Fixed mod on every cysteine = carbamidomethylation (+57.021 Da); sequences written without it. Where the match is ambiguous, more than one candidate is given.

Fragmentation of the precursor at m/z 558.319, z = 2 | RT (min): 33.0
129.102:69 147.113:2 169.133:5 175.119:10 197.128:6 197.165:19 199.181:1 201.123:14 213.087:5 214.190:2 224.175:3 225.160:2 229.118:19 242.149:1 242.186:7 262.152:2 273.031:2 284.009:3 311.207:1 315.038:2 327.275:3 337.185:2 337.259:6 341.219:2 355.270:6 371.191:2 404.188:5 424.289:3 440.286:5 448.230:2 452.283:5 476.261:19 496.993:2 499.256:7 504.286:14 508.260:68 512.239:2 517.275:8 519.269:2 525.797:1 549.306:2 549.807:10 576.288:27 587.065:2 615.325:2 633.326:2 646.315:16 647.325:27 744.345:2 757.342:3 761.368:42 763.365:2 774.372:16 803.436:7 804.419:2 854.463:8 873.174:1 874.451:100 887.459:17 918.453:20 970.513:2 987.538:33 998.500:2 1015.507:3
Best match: KILNAGAWSR (confidence 99%)
Modified residues: none | Molecular formula: C50H82N16O13 | Theoretical neutral mass: 1114.6247 Da | Matched intensity: 43% | Backbone bonds with an ion: 9 of 9 | Measured neutral mass: 1114.623 Da
Fragment annotation: 175.12 [y1+]; 214.19 [a2+]; 224.18 [b2-H2O+]; 225.16 [b2-NH3+]; 242.19 [b2+]; 262.15 [y2+]; 327.28 [a3+]; 337.26 [b3-H2O+]; 341.22 [int. ILN]; 355.27 [b3+]; 448.23 [y3+]; 452.28 [b4-NH3+]; 519.27 [y4+]; 549.81 [precursor-NH3++]; 576.29 [y5+]; 647.33 [y6+]; 744.35 [y7-NH3+]; 761.37 [y7+]; 874.45 [y8+]; 970.51 [y9-NH3+]; 987.54 [y9+]

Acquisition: The origin of the sample is Homo sapiens. Peptide fragmentation: HCD.